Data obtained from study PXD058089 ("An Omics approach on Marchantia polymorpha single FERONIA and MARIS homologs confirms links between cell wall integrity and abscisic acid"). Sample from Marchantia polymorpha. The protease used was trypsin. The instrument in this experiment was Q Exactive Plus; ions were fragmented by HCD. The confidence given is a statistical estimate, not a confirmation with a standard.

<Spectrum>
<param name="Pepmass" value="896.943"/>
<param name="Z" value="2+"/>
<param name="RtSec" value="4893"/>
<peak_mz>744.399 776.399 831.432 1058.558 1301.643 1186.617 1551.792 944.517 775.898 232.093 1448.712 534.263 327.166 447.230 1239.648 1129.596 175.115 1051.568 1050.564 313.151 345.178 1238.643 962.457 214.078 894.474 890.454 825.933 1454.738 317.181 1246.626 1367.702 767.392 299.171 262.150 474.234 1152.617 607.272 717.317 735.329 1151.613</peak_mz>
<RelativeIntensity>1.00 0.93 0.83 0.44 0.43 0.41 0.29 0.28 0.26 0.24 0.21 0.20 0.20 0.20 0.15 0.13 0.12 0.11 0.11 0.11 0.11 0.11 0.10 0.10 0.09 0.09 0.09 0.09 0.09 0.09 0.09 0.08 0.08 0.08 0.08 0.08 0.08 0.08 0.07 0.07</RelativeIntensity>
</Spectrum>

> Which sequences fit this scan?
  SGSLFDGANLSPLSGQSR, confident

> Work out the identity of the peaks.
262.150: y2; 447.230: y4; 534.263: y5; 744.399: y7; 831.432: y8; 944.517: y9; 1058.558: y10; 1129.596: y11; 1186.617: y12; 1301.643: y13; 1448.712: y14; 232.093: b3; 345.178: b4; 607.272: b6; 735.329: b8; 962.457: b10; 327.166: b4-H2O; 474.234: b5-H2O; 717.317: b8-H2O; 317.181: a4; 299.171: int ANL

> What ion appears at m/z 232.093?
Identity of m/z 232.093: b3 - the first 3 residues (SGS), charge 1+.